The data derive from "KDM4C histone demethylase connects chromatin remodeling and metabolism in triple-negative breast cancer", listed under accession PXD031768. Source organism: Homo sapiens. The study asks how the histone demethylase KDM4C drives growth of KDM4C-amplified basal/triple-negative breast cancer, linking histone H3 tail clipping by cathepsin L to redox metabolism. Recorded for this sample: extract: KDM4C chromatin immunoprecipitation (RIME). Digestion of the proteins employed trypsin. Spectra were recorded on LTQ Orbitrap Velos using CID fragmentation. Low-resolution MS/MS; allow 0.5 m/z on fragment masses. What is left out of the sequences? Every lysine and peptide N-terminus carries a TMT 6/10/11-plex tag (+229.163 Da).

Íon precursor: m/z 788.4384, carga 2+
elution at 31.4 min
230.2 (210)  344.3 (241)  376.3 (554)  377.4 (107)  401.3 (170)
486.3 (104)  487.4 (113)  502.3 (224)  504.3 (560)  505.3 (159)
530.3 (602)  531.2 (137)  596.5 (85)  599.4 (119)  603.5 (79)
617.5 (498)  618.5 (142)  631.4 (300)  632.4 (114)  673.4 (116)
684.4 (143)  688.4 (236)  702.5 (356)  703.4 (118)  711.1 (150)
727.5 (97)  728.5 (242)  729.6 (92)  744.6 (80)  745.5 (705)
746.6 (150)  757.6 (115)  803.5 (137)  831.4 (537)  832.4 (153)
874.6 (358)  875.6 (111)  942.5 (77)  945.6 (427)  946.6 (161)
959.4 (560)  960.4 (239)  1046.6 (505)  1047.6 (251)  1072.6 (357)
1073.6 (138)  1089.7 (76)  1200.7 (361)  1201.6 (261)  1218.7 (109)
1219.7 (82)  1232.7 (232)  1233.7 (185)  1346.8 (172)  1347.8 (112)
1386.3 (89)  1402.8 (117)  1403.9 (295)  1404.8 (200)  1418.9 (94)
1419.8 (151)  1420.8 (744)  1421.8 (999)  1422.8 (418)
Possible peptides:
  NGETAEQLQK (99%)
Modified residues: only the fixed ones
Elemental formula: C61[13C]8H116N16[15N]2O23
Calculated monoisotopic mass: 1574.8670 Da
Precursor error: -3.0 ppm
Protein: Protein mono-ADP-ribosyltransferase PARP4 (PARP4, Q9UKK3)
Taxon: Homo sapiens
Measured neutral mass: 1574.862 Da
Stretches of unproven order: none
Peak annotations: 344.3 -> b1; 376.3 -> y1; 377.4 -> y1+i; 401.3 -> b2; 486.3 -> y2-H2O; 487.4 -> y2-NH3; 502.3 -> a3; 504.3 -> y2; 505.3 -> y2+i; 530.3 -> b3; 531.2 -> b3+i; 599.4 -> y3-H2O; 603.5 -> a4; 617.5 -> y3; 618.5 -> y3+i; 631.4 -> b4; 632.4 -> b4+i; 684.4 -> b5-H2O; 702.5 -> b5; 703.4 -> b5+i; 727.5 -> y4-H2O; 728.5 -> y4-NH3; 729.6 -> y4-NH3+i; 745.5 -> y4; 746.6 -> y4+i; 803.5 -> a6; 831.4 -> b6; 832.4 -> b6+i; 874.6 -> y5; 875.6 -> y5+i; 942.5 -> b7-NH3; 945.6 -> y6; 946.6 -> y6+i; 959.4 -> b7; 960.4 -> b7+i; 1046.6 -> y7; 1047.6 -> y7+i; 1072.6 -> b8; 1073.6 -> b8+i; 1200.7 -> b9; 1201.6 -> b9+i; 1232.7 -> y9; 1233.7 -> y9+i